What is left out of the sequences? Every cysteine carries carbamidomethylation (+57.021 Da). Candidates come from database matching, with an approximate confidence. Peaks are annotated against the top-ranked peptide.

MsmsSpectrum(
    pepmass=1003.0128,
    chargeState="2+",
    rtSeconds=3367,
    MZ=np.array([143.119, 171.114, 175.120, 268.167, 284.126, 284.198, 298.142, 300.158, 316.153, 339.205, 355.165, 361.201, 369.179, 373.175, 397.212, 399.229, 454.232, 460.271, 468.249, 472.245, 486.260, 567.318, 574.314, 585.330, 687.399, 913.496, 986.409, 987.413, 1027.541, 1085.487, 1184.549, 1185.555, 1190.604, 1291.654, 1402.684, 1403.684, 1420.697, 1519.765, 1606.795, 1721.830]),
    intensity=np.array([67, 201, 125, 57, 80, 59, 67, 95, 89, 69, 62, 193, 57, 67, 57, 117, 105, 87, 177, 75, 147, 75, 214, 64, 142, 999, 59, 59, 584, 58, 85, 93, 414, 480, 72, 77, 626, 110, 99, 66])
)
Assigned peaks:
175.12	y1+
361.20	y2+
460.27	y3+
574.31	y4+
687.40	y5+
913.50	y7+
1027.54	y8+
1190.60	y9+
1291.65	y10+
1420.70	y11+
1519.77	y12+
1606.80	y13+
1721.83	y14+
171.11	b2+
284.20	b3+
399.23	b4+
486.26	b5+
585.33	b6+
1402.68	y11-H2O+
468.25	b5-H2O+
567.32	b6-H2O+
143.12	a2+
298.14	int(LDS-H2O)
300.16	int(ALD)
316.15	int(LDS)
454.23	int(NPEL)
1403.68	y11-H2O+ isotope
Best candidate: VALDSVETYNPELNVWR - 99%
Chemical formula: C90H137N23O29 | Monoisotopic mass: 2003.9953 Da | Precursor mass error: +7.9 ppm | Intensity explained: 86% | Backbone bonds with an ion: 14 of 16 | From protein: Kelch-like protein 33 (KLHL33, A6NCF5) | Location: 334-350 | Organism: Homo sapiens | Observed mass: 2004.011 Da

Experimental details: Derived from Homo sapiens. Fragmented by HCD.